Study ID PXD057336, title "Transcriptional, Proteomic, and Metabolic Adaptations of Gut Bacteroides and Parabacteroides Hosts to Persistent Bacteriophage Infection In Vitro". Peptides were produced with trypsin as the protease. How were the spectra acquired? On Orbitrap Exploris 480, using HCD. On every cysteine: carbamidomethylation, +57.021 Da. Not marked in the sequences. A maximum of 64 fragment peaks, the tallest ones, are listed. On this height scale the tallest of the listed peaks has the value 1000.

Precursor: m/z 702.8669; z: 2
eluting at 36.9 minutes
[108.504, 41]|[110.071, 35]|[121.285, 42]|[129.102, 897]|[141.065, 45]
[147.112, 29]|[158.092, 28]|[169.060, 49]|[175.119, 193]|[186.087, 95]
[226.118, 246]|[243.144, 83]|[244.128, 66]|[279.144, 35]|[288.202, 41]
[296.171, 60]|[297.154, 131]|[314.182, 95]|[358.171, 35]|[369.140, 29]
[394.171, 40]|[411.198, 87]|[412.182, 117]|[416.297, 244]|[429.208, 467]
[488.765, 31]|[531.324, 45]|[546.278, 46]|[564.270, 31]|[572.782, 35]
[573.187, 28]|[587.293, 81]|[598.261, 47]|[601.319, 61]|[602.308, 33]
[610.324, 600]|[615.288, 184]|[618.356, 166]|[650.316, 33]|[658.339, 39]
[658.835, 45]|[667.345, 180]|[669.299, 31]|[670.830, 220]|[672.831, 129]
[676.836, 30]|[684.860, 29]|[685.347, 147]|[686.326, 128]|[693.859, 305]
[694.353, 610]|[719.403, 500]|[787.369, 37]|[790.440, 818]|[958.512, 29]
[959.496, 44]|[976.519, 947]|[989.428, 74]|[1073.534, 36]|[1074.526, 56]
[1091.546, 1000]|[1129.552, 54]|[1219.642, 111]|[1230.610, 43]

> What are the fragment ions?
- y1 +R, 175.119
- y2 +I, 288.202
- y3 +K, 416.297
- y4 +D, 531.324
- y5 +S, 618.356
- y6 +T, 719.403
- y7 +A, 790.440
- y8 +W, 976.519
- y8²⁺, 488.765
- y9 +D, 1091.546
- y9²⁺, 546.278
- y10 +K, 1219.642
- y10²⁺, 610.324
- y11²⁺ +N, 667.345
- b2 +AN, 186.087
- b3 +K, 314.182
- b4 +D, 429.208
- b5 +W, 615.288
- b6 +A, 686.326
- b7 +T, 787.369
- b9 +SD, 989.428
- b11 +KI, 1230.610
- y8-H2O, 958.512
- y8-NH3, 959.496
- y9-H2O, 1073.534
- y9-NH3, 1074.526
- y11-H2O²⁺, 658.339
- y11-NH3²⁺, 658.835
- b2-NH3, 169.060
- b3-H2O, 296.171
- b3-NH3, 297.154
- b4-H2O, 411.198
- b4-NH3, 412.182
- b5-NH3, 598.261
- b6-NH3, 669.299
- a2, 158.092
- a5, 587.293
- precursor-H2O²⁺, 693.859
- precursor-NH3²⁺, 694.353
- internal-NK, 243.144
- internal-KD, 244.128
- internal-NKD, 358.171

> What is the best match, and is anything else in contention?
ANKDWATSDKIR
Confidence: 99%

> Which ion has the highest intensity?
What appears at m/z 1091.546 is y9, namely the last 9 residues (DWATSDKIR), charge 1+.